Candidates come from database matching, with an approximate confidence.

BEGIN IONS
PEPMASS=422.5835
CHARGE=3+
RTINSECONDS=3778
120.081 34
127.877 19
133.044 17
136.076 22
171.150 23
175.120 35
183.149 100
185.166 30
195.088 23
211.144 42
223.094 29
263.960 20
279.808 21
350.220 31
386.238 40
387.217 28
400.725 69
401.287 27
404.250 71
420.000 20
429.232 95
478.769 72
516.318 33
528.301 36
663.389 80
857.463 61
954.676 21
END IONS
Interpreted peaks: 120.08 immonium F, 175.12 y1, 183.15 a2, 195.09 int(GH), 211.14 b2, 400.73 y6^2, 401.29 y3, 429.23 y7^2, 478.77 y8^2, 516.32 y4, 528.30 y9^2, 663.39 y5, 857.46 y7
First choice: PLVVGHFDLIR (prob. 0.99)
Modifications: none
Formula: C60H96N16O14
Bonds covered: 8 of 10
From protein: Histidinol-phosphatase (AO090206000105, Q2PIQ9)
Species: Aspergillus oryzae
Precursor neutral mass: 1264.729 Da
Residues the ladder does not order: P1-L2

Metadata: Organisms in this study: Lathyrus oleraceus and Aspergillus oryzae RIB40. Sample conditions: material: aqueous extract of colonized pea; time: 7 days; medium: whole yellow pea (solid-state fermentation). Peptides were generated by digestion with trypsin. Acquisition instrument: Orbitrap Exploris 480.